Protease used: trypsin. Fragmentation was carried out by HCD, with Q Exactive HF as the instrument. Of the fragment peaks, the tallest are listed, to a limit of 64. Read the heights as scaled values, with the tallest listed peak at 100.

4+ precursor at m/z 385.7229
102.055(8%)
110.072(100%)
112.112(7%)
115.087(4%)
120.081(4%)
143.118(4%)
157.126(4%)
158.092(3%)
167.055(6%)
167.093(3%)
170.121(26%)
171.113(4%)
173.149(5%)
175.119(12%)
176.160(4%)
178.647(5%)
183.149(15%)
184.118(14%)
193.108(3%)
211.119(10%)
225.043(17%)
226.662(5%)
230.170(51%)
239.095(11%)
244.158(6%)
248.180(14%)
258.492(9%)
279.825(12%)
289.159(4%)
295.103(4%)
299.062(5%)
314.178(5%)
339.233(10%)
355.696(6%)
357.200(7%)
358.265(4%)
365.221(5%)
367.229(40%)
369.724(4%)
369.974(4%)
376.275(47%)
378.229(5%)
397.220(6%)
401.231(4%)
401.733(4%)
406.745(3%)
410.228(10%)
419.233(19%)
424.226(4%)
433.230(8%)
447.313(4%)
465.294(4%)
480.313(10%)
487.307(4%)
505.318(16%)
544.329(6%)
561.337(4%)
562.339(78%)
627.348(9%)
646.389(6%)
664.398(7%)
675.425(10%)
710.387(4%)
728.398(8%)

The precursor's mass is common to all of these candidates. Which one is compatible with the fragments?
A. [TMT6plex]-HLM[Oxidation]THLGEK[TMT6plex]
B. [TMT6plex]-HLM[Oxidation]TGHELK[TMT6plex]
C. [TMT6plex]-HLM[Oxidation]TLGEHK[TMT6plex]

Option A. Matching the b and y ions to the spectrum gives 13 for A, 9 for B and 8 for C.

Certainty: confident, 99%
Fragment annotation:
  376.28 y1 +K[TMT6plex]
  505.32 y2 +E
  562.34 y3 +G
  675.43 y4 +L
  406.75 y5 2+ +H
  367.23 b1 +[TMT6plex]-H
  184.12 b1 2+
  480.31 b2 +L
  627.35 b3 +M[Oxidation]
  314.18 b3 2+
  728.40 b4 +T
  433.23 b5 2+ +H
  289.16 b5 3+
  358.27 y1-H2O
  487.31 y2-H2O
  244.16 y2-H2O 2+
  544.33 y3-H2O
  664.40 b4-CH4SO
  710.39 b4-H2O
  355.70 b4-H2O 2+
  424.23 b5-H2O 2+
  339.23 a1
  369.72 prec-CH4SO 4+
  143.12 internal LG-CO
  171.11 internal LG
  102.06 immonium E
  110.07 immonium H
  230.17 intact tag
  369.97 prec-CH4SO 4+ isotope